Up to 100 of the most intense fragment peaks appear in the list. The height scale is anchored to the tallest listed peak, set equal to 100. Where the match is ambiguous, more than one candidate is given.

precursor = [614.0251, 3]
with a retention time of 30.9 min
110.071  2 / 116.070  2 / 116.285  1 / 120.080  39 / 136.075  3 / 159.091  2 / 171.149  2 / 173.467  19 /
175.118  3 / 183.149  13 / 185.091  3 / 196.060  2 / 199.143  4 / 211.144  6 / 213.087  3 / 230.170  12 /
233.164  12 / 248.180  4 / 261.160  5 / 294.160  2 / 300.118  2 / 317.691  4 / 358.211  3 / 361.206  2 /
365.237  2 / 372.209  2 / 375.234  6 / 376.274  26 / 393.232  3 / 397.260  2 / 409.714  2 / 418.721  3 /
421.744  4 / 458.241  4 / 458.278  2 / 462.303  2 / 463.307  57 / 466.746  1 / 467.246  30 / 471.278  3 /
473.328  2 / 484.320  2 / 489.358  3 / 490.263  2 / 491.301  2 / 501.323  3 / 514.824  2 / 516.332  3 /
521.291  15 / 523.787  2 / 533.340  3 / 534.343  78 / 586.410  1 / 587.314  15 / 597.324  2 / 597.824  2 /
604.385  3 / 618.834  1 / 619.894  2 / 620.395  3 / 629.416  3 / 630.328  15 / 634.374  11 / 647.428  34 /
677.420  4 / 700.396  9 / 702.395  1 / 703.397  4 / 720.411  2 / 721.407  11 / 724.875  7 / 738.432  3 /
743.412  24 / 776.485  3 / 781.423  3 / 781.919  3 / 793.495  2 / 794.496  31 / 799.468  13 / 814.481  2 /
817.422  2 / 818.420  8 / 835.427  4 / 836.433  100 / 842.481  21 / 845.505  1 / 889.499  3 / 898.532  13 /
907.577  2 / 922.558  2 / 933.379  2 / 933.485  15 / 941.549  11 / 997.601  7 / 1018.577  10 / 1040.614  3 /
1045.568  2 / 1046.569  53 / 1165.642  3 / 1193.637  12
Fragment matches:
imm F 120.080
imm Y 136.075
internal PI-CO 183.149
internal DP-CO 185.091
internal PI 211.144
internal DP 213.087
intact tag 230.170
internal IF-CO 233.164
internal IF 261.160
internal SDP 300.118
internal PIF 358.211
a1 365.237
y1 376.274
b1 393.232
y2 463.307
y3-H2O 516.332
b2 521.291
y3 534.343
y4-H2O 629.416
b3 634.374
y4 647.428
b4-H2O 703.397
b4 721.407
y5-H2O 776.485
y5 794.496
b5-H2O 818.420
b5 836.433
y6 907.577
b6 933.485
a7 1018.577
b7 1046.569
a8 1165.642
b8 1193.637
Potential peptides:
* (tmt)-YQLSDPIFLASK(tmt): secure
Monoisotopic mass: 1839.0548 Da | Mass error: -0.7 ppm | Intensity explained: 64% | Bond coverage: 11 of 11 | Protein's organism: Chaetomium thermophilum | Neutral mass: 1839.053 Da

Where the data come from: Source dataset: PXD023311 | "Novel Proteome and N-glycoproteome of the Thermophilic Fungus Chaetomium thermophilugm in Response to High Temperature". In terms of species, the sample is from Thermochaetoides thermophila. Digestion enzyme: trypsin. Measured on Q Exactive Plus (HCD).